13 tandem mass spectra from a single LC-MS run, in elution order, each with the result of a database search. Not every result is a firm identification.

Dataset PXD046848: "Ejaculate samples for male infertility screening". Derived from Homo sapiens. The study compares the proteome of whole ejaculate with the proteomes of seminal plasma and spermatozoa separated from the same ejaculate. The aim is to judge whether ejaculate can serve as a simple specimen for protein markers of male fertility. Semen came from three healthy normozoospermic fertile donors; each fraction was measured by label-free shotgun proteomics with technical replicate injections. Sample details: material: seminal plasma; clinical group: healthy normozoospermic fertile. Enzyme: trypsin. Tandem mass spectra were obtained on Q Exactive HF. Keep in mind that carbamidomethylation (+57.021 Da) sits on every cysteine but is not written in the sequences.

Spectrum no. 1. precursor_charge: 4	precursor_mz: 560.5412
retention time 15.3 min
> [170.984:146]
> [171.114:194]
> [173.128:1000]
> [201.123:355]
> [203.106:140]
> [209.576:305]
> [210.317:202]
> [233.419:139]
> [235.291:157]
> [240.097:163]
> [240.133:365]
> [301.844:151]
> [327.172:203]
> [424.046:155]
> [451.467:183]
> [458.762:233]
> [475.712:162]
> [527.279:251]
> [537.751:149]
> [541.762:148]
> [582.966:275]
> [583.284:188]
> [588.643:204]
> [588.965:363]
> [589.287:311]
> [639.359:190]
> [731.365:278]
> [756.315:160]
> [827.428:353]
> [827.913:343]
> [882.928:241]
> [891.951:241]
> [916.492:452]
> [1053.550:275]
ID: GSISIQTEEQIHGKSQNQVR
Reliability: tentative, 60%
Assigned peaks:
y8	916.492
y9	1053.550
y9 2+	527.279
y15-NH3 2+	882.928
b3-H2O	240.133

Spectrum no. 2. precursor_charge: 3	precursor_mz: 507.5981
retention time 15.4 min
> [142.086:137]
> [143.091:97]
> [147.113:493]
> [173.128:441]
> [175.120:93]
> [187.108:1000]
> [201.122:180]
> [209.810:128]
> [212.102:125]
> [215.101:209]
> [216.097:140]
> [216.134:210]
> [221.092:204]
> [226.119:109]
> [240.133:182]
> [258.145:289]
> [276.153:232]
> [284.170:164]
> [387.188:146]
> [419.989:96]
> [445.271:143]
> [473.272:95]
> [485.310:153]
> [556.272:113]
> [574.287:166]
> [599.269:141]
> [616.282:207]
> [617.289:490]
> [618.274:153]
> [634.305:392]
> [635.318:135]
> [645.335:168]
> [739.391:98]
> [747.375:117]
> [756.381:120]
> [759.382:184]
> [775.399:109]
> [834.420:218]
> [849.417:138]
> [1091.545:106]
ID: DVSKGSISIQTEEK
Reliability: confident, 99%
Assigned peaks:
y1	147.113
y2	276.153
y5	634.305
y6	747.375
y7	834.420
y10	1091.545
b2	215.101
b6	574.287
y2-H2O	258.145
y3-H2O	387.188
y5-H2O	616.282
y5-NH3	617.289
y12-NH3 2+	645.335
b6-H2O	556.272
b8-H2O	756.381
a2	187.108
internal SI-CO	173.128
internal SI	201.122
internal SK	216.134

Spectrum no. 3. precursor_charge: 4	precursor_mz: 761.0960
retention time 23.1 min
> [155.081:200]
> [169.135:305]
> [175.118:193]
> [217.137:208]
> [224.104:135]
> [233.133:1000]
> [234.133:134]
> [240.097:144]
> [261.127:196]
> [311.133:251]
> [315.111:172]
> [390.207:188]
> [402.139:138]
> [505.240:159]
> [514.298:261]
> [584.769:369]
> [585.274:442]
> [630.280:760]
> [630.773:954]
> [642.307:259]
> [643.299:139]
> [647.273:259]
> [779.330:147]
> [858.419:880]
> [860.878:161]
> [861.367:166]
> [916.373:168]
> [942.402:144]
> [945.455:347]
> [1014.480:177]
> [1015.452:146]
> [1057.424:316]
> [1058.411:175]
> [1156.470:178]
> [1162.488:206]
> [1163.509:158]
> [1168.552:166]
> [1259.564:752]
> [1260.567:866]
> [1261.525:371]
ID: QQTESKGSFSIQYTYHVDANDHDQSR
Reliability: fairly confident, 90%
Assigned peaks:
y1	175.118
y3	390.207
y4	505.240
y5	642.307
y8	942.402
y9	1057.424
y10	1156.470
y11 2+	647.273
y13 2+	779.330
y14 2+	860.878
y15-NH3 2+	916.373
b2-NH3	240.097
b22-NH3 2+	1260.567

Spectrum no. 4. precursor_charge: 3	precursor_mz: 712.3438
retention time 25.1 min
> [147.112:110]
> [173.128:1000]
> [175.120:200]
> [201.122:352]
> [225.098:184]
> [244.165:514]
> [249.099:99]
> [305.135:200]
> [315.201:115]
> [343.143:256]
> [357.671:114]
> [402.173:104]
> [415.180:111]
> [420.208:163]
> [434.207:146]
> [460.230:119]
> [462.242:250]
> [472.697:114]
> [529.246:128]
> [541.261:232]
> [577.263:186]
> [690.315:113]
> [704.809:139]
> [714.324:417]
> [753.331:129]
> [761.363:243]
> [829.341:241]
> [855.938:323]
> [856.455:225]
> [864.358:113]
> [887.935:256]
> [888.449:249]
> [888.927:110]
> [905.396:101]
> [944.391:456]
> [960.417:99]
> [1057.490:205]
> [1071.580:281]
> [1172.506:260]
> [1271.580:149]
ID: LSCPQRPQM[Oxidation]FLASCQAPK
Reliability: fairly confident, 90%
Assigned peaks:
y1	147.112
y2	244.165
y3	315.201
y6	690.315
y7	761.363
y15 2+	887.935
b2	201.122
b7 2+	420.208
y15-CH4SO 2+	855.938
b3-H2O	343.143
a2	173.128

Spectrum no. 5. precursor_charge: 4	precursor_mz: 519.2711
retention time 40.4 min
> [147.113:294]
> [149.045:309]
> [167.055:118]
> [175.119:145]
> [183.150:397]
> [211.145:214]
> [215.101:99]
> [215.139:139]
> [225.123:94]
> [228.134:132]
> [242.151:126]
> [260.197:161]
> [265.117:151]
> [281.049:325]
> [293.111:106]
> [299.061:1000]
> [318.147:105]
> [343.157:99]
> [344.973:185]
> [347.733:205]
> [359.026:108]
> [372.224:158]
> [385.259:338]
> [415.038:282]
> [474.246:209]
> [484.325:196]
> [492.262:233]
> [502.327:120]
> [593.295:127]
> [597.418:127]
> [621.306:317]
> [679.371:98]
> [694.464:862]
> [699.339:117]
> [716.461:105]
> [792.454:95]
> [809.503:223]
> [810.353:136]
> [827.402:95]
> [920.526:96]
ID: RFSTEYELQQLEQFKK
Reliability: fairly confident, 90%
Assigned peaks:
y1	147.113
y5	679.371
y6	792.454
y7	920.526
b4	492.262
b5	621.306
b4-H2O	474.246

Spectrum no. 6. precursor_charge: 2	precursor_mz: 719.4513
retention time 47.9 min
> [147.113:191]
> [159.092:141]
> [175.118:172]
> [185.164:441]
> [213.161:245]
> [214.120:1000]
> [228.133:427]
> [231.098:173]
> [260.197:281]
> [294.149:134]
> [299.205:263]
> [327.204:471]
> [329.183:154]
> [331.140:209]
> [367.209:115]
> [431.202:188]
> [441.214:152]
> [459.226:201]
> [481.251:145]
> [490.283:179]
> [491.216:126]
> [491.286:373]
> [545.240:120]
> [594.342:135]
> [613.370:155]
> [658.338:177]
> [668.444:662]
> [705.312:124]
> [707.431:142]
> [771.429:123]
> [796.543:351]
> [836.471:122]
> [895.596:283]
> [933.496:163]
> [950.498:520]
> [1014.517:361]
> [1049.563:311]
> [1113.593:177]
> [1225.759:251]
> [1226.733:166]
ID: LVSGWVKPIIIGR
Reliability: fairly confident, 90%
Assigned peaks:
y1	175.118
y6	668.444
y7	796.543
y8	895.596
y11	1225.759
y11 2+	613.370
b2	213.161
a2	185.164
internal SGW	331.140
immonium W	159.092

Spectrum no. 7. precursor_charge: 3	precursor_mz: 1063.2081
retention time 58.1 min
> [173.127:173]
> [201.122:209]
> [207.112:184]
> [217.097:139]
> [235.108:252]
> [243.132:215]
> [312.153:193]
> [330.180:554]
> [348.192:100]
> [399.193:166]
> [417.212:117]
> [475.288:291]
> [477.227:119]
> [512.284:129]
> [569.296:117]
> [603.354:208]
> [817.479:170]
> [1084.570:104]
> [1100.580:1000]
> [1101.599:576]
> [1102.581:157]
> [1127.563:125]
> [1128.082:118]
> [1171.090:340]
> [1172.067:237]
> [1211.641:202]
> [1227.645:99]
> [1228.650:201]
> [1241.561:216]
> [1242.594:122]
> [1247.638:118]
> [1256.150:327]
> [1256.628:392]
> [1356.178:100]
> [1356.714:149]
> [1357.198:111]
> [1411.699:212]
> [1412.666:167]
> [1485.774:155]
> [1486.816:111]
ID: FSLESLGISSLQTSDHGTVQPGETIQSQIK
Reliability: fairly confident, 90%
Assigned peaks:
y4	475.288
y5	603.354
y7	817.479
y10	1100.580
y11	1228.650
y14	1485.774
y21 2+	1127.563
y22 2+	1171.090
y23 2+	1227.645
y24 2+	1256.150
y26 2+	1356.178
b2	235.108
b3	348.192
b4	477.227
y11-NH3	1211.641
y24-NH3 2+	1247.638
y27-H2O 2+	1411.699
b2-H2O	217.097
b3-H2O	330.180
a2	207.112
internal SL-CO	173.127
internal SL	201.122

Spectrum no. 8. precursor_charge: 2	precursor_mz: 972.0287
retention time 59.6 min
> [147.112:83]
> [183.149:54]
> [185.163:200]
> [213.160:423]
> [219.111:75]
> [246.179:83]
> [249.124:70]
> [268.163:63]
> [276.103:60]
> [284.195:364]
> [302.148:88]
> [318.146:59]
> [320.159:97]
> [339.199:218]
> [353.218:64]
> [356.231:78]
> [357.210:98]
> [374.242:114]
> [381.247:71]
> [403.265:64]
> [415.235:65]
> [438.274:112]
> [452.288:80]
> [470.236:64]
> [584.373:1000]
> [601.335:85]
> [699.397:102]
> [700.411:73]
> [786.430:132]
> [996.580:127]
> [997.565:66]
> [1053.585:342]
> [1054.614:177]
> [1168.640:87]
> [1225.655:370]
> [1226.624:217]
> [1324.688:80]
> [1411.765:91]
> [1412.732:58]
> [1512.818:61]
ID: VLAFTSVGDGPLSDPIQVK
Reliability: confident, 99%
Assigned peaks:
y1	147.112
y2	246.179
y3	374.242
y5	584.373
y6	699.397
y7	786.430
y9	996.580
y10	1053.585
y11	1168.640
y12	1225.655
y13	1324.688
y14	1411.765
y15	1512.818
b2	213.160
b3	284.195
y3-NH3	357.210
b6-H2O	601.335
b7-H2O	700.411
b13-H2O	1226.624
a2	185.163
internal AF	219.111
internal FT	249.124
internal GPL	268.163
internal AFT-H2O	302.148
internal AFT	320.159
internal PIQ	339.199

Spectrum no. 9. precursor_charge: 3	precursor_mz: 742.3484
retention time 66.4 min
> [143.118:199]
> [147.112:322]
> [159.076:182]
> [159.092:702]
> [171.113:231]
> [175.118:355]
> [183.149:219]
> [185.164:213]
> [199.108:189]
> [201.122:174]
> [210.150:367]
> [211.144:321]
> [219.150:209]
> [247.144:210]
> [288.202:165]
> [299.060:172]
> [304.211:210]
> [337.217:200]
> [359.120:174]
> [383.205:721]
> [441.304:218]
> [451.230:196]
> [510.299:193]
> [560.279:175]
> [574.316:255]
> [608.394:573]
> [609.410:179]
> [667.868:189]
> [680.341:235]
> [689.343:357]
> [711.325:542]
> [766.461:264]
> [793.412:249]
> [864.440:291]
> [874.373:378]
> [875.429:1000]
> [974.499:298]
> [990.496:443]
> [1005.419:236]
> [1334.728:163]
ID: VFPPAANMEYMVWDENLAK
Reliability: fairly confident, 90%
Assigned peaks:
y1	147.112
y5	574.316
y6	689.343
y7	875.429
y8	974.499
b2	247.144
y2-NH3	201.122
b7-NH3	680.341
a2	219.150
internal DEN	359.120
internal PPAAN	451.230
immonium W	159.092

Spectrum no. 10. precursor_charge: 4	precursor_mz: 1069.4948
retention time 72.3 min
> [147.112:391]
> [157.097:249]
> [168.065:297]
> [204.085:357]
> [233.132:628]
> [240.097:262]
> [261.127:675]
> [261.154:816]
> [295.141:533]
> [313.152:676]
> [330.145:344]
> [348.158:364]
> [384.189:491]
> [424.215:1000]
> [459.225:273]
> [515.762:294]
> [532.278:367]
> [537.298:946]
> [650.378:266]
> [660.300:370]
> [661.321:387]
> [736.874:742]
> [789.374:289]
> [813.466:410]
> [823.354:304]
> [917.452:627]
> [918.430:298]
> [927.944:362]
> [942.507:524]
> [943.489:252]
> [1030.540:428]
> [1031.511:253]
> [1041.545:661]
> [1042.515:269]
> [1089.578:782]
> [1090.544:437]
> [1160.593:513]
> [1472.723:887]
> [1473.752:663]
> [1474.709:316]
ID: M[Oxidation]LSLAEQQLVDCAQDFNNHGCQGGLPSQAFEYILYNK
Reliability: fairly confident, 90%
Assigned peaks:
y1	147.112
y2	261.154
y3	424.215
y4	537.298
y5	650.378
y6	813.466
y7	942.507
y8	1089.578
y9	1160.593
y12	1472.723
y12 2+	736.874
b2	261.127
b3	348.158
b5	532.278
b6	661.321
b7	789.374
b8	917.452
b9	1030.540
b3-H2O	330.145
a2	233.132
internal PSQ-H2O	295.141
internal PSQ	313.152
internal PSQA	384.189
internal PSQAFE	660.300

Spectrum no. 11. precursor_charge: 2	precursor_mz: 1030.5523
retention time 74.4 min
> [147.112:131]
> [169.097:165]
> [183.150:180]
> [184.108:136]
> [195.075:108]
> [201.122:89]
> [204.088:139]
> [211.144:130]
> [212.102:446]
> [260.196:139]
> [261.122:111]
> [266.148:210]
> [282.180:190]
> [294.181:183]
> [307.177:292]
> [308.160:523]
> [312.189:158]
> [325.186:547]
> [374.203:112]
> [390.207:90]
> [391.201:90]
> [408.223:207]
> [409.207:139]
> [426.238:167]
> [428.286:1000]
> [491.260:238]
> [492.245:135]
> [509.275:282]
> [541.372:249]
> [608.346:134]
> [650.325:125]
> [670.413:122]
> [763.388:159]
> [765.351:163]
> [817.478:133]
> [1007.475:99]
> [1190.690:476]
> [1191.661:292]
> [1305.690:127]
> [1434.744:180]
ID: NPLTTVEDPYLFELPALK
Reliability: confident, 99%
Assigned peaks:
y1	147.112
y2	260.196
y4	428.286
y5	541.372
y6	670.413
y7	817.478
y10	1190.690
y11	1305.690
y12	1434.744
b2	212.102
b3	325.186
b4	426.238
b2-NH3	195.075
b3-H2O	307.177
b3-NH3	308.160
b4-H2O	408.223
b4-NH3	409.207
b5-H2O	509.275
b6-H2O	608.346
a2	184.108
internal PA	169.097
internal PL-CO	183.150
internal TV	201.122
internal PL	211.144
internal PY	261.122
internal LPA	282.180
internal PLT-H2O	294.181
internal PLT	312.189

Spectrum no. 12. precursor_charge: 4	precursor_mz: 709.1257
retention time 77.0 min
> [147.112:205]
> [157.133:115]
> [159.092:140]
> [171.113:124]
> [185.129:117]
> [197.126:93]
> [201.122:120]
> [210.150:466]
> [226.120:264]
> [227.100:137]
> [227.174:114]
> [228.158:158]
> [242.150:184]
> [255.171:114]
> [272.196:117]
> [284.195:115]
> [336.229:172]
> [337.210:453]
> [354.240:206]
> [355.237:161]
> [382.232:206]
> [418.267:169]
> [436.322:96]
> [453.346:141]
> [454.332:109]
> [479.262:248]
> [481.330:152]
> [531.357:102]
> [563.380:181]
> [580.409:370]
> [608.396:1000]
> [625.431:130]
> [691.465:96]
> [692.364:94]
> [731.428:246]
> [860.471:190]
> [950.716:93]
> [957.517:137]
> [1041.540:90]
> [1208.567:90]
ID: LGLALNFSVFHYEIANSPEEAISLAK
Reliability: fairly confident, 90%
Assigned peaks:
y1	147.112
y4	418.267
y5	531.357
y7	731.428
y8	860.471
y9	957.517
y9 2+	479.262
b2	171.113
b3	284.195
b4	355.237
y2-NH3	201.122
internal GLA	242.150

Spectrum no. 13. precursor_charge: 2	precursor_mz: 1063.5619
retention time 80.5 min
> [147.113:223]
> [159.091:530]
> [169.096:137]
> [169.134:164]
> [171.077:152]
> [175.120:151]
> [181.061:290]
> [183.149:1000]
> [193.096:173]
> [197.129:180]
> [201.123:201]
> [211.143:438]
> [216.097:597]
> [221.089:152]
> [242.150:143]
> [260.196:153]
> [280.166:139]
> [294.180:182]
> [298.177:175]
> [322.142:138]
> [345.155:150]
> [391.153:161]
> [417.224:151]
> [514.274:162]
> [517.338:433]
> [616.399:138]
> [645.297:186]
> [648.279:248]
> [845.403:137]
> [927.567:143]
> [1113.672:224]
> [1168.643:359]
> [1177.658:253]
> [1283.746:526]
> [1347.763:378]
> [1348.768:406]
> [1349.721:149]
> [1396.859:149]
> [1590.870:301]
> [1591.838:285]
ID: GYTSWAIGLSVM[Oxidation]DLVGSILK
Reliability: fairly confident, 90%
Assigned peaks:
y1	147.113
y2	260.196
y5	517.338
y6	616.399
y11	1177.658
y13	1347.763
b2	221.089
b3	322.142
b6-H2O	648.279
a2	193.096
internal AIG	242.150
internal SWA	345.155
immonium W	159.091
y13 13C	1348.768